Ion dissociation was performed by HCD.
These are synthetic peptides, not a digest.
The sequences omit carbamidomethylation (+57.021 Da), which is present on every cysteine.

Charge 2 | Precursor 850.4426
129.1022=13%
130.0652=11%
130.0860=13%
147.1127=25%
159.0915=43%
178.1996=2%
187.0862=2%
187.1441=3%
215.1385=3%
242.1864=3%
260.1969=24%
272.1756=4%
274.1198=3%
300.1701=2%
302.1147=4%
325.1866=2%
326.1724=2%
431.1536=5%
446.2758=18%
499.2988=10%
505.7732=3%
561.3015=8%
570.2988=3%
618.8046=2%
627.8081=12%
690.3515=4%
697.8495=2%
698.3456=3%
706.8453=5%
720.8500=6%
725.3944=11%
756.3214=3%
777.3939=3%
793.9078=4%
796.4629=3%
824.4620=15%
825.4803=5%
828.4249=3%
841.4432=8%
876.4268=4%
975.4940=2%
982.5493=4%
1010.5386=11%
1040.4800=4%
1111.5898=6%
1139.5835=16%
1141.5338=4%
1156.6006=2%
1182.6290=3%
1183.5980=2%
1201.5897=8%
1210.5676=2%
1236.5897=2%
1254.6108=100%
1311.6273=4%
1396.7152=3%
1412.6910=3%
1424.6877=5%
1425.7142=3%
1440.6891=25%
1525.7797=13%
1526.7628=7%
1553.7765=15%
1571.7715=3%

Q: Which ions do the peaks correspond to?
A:
147.1127 → y1
260.1969 → y2
446.2758 → y3
561.3015 → y4
690.3515 → y5
876.4268 → y6
975.4940 → y7
1201.5897 → y9
793.9078 → y12++
215.1385 → b2
499.2988 → b4
725.3944 → b6
824.4620 → b7
1010.5386 → b8
505.7732 → b8++
1139.5835 → b9
570.2988 → b9++
1254.6108 → b10
627.8081 → b10++
1440.6891 → b11
720.8500 → b11++
1553.7765 → b12
777.3939 → b12++
129.1022 → y1-H2O
130.0860 → y1-NH3
242.1864 → y2-H2O
325.1866 → b3-H2O
326.1724 → b3-NH3
1236.5897 → b10-H2O
618.8046 → b10-H2O++
187.1441 → a2
796.4629 → a7
982.5493 → a8
1111.5898 → a9
1412.6910 → a11
1525.7797 → a12
841.4432 → p-H2O++
272.1756 → internal-WL-CO
274.1198 → internal-DW-CO
300.1701 → internal-WL
302.1147 → internal-DW
431.1536 → internal-WED
756.3214 → internal-PEVWED
159.0915 → imm W

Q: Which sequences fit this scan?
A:
  ITQRPEVWEDWLK: firm, 99%

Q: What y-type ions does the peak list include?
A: y1, y2, y3, y4, y5, y6, y7, y9 and y12.

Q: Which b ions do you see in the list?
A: b2, b4, b6, b7, b8, b9, b10, b11 and b12.

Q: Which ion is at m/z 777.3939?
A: m/z 777.3939 is b12++: the first 12 residues (ITQRPEVWEDWL), charge 2+.

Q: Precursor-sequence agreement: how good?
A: The deviation from the calculated m/z of 850.4438 is -1.4 ppm.